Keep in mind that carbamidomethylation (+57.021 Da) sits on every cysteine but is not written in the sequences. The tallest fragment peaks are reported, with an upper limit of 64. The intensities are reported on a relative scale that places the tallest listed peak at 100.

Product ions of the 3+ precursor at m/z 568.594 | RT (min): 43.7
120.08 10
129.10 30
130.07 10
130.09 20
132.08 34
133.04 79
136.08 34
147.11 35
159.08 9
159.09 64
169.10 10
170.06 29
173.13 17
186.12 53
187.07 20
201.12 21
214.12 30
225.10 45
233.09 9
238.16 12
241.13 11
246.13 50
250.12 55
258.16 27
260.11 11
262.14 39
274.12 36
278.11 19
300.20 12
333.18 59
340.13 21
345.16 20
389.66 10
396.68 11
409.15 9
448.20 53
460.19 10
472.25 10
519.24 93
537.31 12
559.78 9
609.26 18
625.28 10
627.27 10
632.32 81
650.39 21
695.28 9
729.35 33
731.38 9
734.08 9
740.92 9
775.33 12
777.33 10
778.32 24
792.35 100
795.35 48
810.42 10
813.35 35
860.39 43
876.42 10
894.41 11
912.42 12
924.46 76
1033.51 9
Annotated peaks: 147.11 y1 +K, 262.14 y2 +D, 333.18 y3 +A, 448.20 y4 +D, 519.24 y5 +A, 632.32 y6 +L, 792.35 y7 +C, 396.68 y7^2+, 625.28 b5, 813.35 b7 +ST, 912.42 b8 +V, 129.10 y1-H2O, 130.09 y1-NH3, 775.33 y7-NH3, 795.35 b7-H2O, 894.41 b8-H2O, 258.16 a2, 173.13 int TV-CO, 187.07 int AD, 201.12 int TV, 225.10 int SH, 246.13 int CL-CO, 260.11 int VC, 274.12 int CL, 340.13 int SHD, 345.16 int CLA, 460.19 int CLAD, 133.04 C(cam) immonium, 159.09 W immonium
Sequence: WVSHDSTVCLADADK 0.99
Chemical formula: C72H110N20O26S
Matched intensity: 61%
Bonds covered: 9 of 14
Protein: Actin-related protein 2/3 complex subunit 1B (ARPC1B, O15143)
Protein positions: 219-233
Neutral mass: 1702.760 Da

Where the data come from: The sample material stems from Homo sapiens. Conditions of this sample: strain: HCA2-hTert; material: primary fibroblasts; genotype: ATG7 knockout; treatment: heavy SILAC labeling (13C6 Arg, 13C6 Lys); time: 6 days of labeling; medium: SILAC MEM with 15% dialyzed FBS; setting: confluent quiescent culture. These are HCD spectra.